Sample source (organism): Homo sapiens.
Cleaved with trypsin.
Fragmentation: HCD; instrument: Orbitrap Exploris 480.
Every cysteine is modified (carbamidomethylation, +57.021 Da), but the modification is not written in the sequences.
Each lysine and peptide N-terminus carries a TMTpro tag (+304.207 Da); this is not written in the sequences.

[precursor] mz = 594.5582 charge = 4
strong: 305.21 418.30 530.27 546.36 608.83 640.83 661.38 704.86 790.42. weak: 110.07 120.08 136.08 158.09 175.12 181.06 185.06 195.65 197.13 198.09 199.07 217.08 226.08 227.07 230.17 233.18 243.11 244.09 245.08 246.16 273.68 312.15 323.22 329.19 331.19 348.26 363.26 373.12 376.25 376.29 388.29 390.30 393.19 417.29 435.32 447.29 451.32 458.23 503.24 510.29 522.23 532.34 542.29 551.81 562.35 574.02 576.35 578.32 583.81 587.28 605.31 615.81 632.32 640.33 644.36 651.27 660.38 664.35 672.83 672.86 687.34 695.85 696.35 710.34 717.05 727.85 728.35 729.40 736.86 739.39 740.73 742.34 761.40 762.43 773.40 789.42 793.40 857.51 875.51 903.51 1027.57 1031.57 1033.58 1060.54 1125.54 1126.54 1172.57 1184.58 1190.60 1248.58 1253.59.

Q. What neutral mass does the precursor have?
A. Result 2374.204 Da; calc: (m/z − 1.00728) × 4.

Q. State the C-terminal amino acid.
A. Arginine, symbol R.

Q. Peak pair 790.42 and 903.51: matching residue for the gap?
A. The peaks are 113.09 apart, matching leucine or isoleucine (L/I) with residue mass 113.08.

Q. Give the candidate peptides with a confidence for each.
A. LQDEIQNM(+15.99)KEEM(+15.99)AR (0.99)

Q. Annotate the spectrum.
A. y1-NH3 (158.09); y1 (175.12); internal-DE-CO (217.08); internal-DE-H2O (227.07); internal-QN (243.11); internal-QD (244.09); internal-DE (245.08); y2 (246.16); tag ion (305.21); y3-CH4SO (329.19); a1 (390.30); y3 (393.19); b1 (418.30); y4-CH4SO (458.23); y6-CH4SO^2+ (510.29); y4 (522.23); y6^2+ (542.29); b2 (546.36); internal-KE (562.35); y7-CH4SO^2+ (583.81); y5-CH4SO (587.28); y7^2+ (615.81); y8-CH4SO^2+ (640.83); b3-NH3 (644.36); y5 (651.27); b3 (661.38); y8^2+ (672.83); y9-CH4SO^2+ (704.86); y9-H2O^2+ (727.85); y9-NH3^2+ (728.35); y9^2+ (736.86); y10-CH4SO^2+ (761.40); a4 (762.43); b4-NH3 (773.40); b4 (790.42); y10^2+ (793.40); a5 (875.51); b5 (903.51); b6 (1031.57)

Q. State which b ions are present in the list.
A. b1, b2, b3, b4, b5 and b6.

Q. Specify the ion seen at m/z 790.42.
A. The signal at m/z 790.42 corresponds to b4, namely the first 4 residues (LQDE), charge 1+.

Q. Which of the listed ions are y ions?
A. y1, y2, y3, y4, y5, y6, y7, y8, y9 and y10.